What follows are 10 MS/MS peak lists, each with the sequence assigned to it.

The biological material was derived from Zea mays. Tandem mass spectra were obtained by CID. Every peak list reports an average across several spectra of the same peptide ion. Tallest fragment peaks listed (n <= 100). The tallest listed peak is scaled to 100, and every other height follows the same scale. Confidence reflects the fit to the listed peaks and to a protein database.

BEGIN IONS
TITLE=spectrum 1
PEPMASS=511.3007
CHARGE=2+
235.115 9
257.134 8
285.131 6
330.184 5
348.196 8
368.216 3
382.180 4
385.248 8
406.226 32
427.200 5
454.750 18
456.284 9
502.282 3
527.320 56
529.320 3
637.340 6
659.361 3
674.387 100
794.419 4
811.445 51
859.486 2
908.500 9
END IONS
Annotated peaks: y3 385.248 | y4 456.284 | y5 527.320 | y6 674.387 | y7 811.445 | y7^2+ 406.226 | y8 908.500 | y8^2+ 454.750 | b3 348.196 | b6 637.340 | y7-NH3 794.419 | b3-H2O 330.184 | prec-H2O^2+ 502.282 | internal PH 235.115 | internal HF-CO 257.134 | internal HF 285.131 | internal PHF 382.180 | internal HFAA 427.200
What it could be: {"LPHFAAPLR": 0.99}
Calculated monoisotopic mass: 1020.5869 Da; Cleavages seen: 6 of 8; Order not shown by the fragments: P7-R9

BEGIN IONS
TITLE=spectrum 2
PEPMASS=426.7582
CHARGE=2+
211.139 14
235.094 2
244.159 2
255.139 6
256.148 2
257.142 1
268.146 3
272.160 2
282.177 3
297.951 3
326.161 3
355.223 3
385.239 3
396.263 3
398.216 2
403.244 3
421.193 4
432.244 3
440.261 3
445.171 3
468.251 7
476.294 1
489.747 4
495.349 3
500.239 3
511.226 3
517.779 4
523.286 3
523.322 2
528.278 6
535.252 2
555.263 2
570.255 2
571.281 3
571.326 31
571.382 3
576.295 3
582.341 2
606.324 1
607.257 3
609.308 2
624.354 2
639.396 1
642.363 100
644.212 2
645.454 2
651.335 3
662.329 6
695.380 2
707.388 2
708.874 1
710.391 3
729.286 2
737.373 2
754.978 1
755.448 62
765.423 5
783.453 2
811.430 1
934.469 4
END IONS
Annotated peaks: y4 571.326 | y5 642.363 | y6 755.448 | b2 211.139 | b3 282.177 | b4 468.251 | y2-NH3 255.139 | a4 440.261
What it could be: {"PLAWLPR": 0.95}
Calculated monoisotopic mass: 851.5018 Da; Cleavages seen: 4 of 6; Order not shown by the fragments: L5-R7

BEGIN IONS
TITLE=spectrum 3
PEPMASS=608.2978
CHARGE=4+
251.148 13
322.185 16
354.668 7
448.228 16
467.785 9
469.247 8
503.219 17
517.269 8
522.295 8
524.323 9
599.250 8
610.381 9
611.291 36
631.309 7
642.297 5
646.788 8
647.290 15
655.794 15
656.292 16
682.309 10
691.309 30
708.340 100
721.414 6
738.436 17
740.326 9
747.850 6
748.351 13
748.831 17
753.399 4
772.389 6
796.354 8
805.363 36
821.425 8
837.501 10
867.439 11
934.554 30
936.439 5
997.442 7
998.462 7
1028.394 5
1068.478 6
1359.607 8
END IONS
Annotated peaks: y3 448.228 | y4 611.291 | y5 708.340 | y5^2+ 354.668 | y6 821.425 | y7 936.439 | b2 251.148 | b3 322.185 | b4 469.247 | b12^2+ 655.794 | b13^2+ 691.309 | b14^2+ 747.850 | b15^2+ 805.363 | y11-NH3^2+ 631.309 | b12-H2O^2+ 646.788 | b13-H2O^2+ 682.309 | b15-H2O^2+ 796.354 | b12^2+ iso1 656.292
What it could be: {"LHAFIDAC[Carbamidomethyl]HSGTALDLPYLC[Carbamidomethyl]R": 0.99}
Calculated monoisotopic mass: 2429.1620 Da; Cleavages seen: 10 of 20; Order not shown by the fragments: L1-H2, I5-T12, L19-R21

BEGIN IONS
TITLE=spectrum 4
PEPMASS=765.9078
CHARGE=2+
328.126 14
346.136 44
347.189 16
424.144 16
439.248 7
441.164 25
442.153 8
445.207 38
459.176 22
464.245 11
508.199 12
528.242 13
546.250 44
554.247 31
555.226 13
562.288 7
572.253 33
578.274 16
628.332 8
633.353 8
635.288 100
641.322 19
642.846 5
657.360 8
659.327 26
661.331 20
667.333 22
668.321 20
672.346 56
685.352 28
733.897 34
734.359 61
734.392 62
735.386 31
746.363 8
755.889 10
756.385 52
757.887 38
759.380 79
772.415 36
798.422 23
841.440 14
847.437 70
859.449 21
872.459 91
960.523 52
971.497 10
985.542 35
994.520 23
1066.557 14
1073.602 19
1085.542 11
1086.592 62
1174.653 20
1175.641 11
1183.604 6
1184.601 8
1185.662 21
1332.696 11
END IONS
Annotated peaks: y3 347.189 | y6 672.346 | y7 759.380 | y8 872.459 | y9 985.542 | y10 1086.592 | y11 1185.662 | y12 1332.696 | b3 346.136 | b4 445.207 | b5 546.250 | b6 659.327 | b7 772.415 | b8 859.449 | b10 1085.542 | b11 1184.601 | b3-H2O 328.126 | b5-H2O 528.242 | b6-H2O 641.322 | b8-H2O 841.440 | prec-CH4SO^2+ 733.897
What it could be: {"PTM[Oxidation]VTILSPEVAEK": 0.99}
Calculated monoisotopic mass: 1529.8011 Da; Cleavages seen: 9 of 13; Order not shown by the fragments: P1-T2, P9-E10, A12-K14

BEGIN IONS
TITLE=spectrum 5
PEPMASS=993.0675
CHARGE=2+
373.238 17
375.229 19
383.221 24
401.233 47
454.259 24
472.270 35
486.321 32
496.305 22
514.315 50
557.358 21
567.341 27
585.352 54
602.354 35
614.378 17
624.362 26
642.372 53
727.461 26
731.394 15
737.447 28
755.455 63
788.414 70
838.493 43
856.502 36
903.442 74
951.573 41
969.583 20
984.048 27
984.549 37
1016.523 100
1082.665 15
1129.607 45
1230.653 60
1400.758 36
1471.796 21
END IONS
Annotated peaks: y3 375.229 | y6 602.354 | y7 731.394 | y8 788.414 | y9 903.442 | y10 1016.523 | y11 1129.607 | y12 1230.653 | y14 1400.758 | y15 1471.796 | b4 401.233 | b5 514.315 | b6 585.352 | b7 642.372 | b8 755.455 | b9 856.502 | b10 969.583 | b11 1082.665 | b4-H2O 383.221 | b5-H2O 496.305 | b6-H2O 567.341 | b7-H2O 624.362 | b8-H2O 737.447 | b9-H2O 838.493 | b10-H2O 951.573 | a4 373.238 | a5 486.321 | a6 557.358 | a7 614.378 | a8 727.461 | prec-H2O^2+ 984.048 | prec-NH3^2+ 984.549
What it could be: {"LSSLLAGLTILDGEGGLSLR": 0.99}
Calculated monoisotopic mass: 1984.1205 Da; Cleavages seen: 12 of 19; Order not shown by the fragments: L1-L4, G15-L17, S18-R20

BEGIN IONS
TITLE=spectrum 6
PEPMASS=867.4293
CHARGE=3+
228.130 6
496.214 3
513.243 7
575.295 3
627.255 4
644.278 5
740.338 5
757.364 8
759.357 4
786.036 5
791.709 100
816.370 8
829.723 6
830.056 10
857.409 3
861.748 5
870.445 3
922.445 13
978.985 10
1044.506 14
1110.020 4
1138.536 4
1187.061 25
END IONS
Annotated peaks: y5 575.295 | y14^2+ 816.370 | y16^2+ 922.445 | y17^2+ 978.985 | y18^2+ 1044.506 | y19^2+ 1110.020 | y20^2+ 1138.536 | y20^3+ 759.357 | y21^2+ 1187.061 | y21^3+ 791.709 | y22^3+ 829.723 | b2 228.130 | b5 513.243 | b6 644.278 | b7 757.364 | b8 870.445 | b5-NH3 496.214 | b6-NH3 627.255 | b7-NH3 740.338 | prec-NH3^3+ 861.748 | y22^3+ iso1 830.056
What it could be: {"LNPGMMLLVDFENHTVVDDEALK": 0.90}
Calculated monoisotopic mass: 2599.2662 Da; Cleavages seen: 10 of 22; Order not shown by the fragments: D10-D18, D19-K23

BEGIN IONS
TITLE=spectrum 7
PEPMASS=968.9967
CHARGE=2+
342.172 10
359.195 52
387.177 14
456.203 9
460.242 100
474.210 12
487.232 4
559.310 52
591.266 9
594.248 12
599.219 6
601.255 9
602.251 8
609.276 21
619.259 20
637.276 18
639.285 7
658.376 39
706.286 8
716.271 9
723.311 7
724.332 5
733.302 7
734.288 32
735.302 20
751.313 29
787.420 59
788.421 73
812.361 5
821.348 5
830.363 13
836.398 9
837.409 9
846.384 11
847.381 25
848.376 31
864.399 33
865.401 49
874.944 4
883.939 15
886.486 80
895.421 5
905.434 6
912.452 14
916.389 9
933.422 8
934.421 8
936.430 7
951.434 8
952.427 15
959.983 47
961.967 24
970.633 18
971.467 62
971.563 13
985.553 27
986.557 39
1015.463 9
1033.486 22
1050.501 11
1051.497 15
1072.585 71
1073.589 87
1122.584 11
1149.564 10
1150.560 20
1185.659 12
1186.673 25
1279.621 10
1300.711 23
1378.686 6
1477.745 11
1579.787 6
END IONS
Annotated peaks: y3 359.195 | y4 460.242 | y5 559.310 | y6 658.376 | y7 787.420 | y8 886.486 | y9 985.553 | y10 1072.585 | y11 1185.659 | y12 1300.711 | y16^2+ 883.939 | y17^2+ 912.452 | b4 387.177 | b5 474.210 | b6 637.276 | b8 865.401 | b9 952.427 | b10 1051.497 | b11 1150.560 | b12 1279.621 | b13 1378.686 | b14 1477.745 | y3-NH3 342.172 | y16-H2O^2+ 874.944 | b5-H2O 456.203 | b6-H2O 619.259 | b7-H2O 734.288 | b7-NH3 735.302 | b8-H2O 847.381 | b8-NH3 848.376 | b9-H2O 934.421 | b10-H2O 1033.486 | a6 609.276 | prec-H2O^2+ 959.983 | y10 iso1 1073.589
What it could be: {"LGTDSYN[Deamidated]LSVVEVVTPSR": 0.99}
Calculated monoisotopic mass: 1935.9789 Da; Cleavages seen: 14 of 17; Order not shown by the fragments: T3-D4, P16-R18

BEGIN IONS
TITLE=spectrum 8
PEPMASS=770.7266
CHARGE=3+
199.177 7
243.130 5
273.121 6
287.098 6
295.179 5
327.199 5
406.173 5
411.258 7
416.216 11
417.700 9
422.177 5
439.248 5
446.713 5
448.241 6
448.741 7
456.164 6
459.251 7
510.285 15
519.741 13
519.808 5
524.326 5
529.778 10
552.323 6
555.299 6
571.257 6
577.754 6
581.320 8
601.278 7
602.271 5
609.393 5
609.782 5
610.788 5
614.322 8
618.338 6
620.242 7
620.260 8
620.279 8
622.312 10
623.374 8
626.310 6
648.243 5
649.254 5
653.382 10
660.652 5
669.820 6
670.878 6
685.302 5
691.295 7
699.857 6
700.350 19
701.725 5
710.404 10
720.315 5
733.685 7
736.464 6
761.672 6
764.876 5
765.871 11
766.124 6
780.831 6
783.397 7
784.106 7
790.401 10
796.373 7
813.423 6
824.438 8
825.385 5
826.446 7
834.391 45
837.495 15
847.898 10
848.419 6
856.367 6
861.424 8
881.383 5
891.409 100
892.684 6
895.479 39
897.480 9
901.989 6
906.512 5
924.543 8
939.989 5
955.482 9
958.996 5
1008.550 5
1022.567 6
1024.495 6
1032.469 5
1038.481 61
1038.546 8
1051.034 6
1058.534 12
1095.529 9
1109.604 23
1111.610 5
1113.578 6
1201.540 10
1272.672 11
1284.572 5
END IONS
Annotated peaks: y4 459.251 | y5 622.312 | y7 834.391 | y7^2+ 417.700 | y8 891.409 | y9 1038.481 | y9^2+ 519.741 | y10 1201.540 | y10^2+ 601.278 | b6 653.382 | b8 837.495 | b9 924.543 | b11 1109.604 | b12 1272.672 | y6-NH3 720.315 | y12-NH3^2+ 685.302 | b9-H2O 906.512 | internal SNA 273.121 | internal TPIV 411.258 | internal PIVE 439.248 | internal PIVEA 510.285 | internal PIVEAL 623.374
What it could be: {"LTPIVEALSNAYFGPDYSQPK": 0.99}
Calculated monoisotopic mass: 2309.1580 Da; Cleavages seen: 9 of 20; Order not shown by the fragments: L1-E6, A7-L8, N10-A11, P15-D16, S18-K21

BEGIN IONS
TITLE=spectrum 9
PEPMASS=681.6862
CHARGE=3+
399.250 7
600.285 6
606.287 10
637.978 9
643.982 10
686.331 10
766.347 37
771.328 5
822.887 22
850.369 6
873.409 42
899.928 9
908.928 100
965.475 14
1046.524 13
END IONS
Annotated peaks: y10 1046.524 | y13^2+ 686.331 | y14^2+ 766.347 | y15^2+ 822.887 | y16^2+ 873.409 | y17^2+ 908.928 | y17^3+ 606.287 | y18^2+ 965.475 | y18^3+ 643.982 | b4 399.250 | y17-H2O^2+ 899.928
What it could be: {"LLATLC[Carbamidomethyl]TSHPDAAASHLHK": 0.90}
Calculated monoisotopic mass: 2042.0367 Da; Cleavages seen: 7 of 18; Order not shown by the fragments: T7-H9, P10-K19

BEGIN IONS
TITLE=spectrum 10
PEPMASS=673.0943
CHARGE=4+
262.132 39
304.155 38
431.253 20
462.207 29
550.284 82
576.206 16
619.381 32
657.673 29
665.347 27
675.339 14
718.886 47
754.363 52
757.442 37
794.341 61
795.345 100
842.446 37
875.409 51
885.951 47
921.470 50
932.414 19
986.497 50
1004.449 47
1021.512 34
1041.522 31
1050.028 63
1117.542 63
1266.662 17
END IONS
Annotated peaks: y5 619.381 | y15^2+ 842.446 | y16^2+ 885.951 | y17^2+ 921.470 | y18^3+ 657.673 | y19^2+ 1021.512 | y20^2+ 1050.028 | b4 431.253 | y20-NH3^2+ 1041.522
What it could be: {"LVFAC[Carbamidomethyl]GAEASTFGIHGVTDHAIFLR": 0.90}
Calculated monoisotopic mass: 2688.3482 Da; Cleavages seen: 8 of 24; Order not shown by the fragments: L1-A4, T11-H20, A21-R25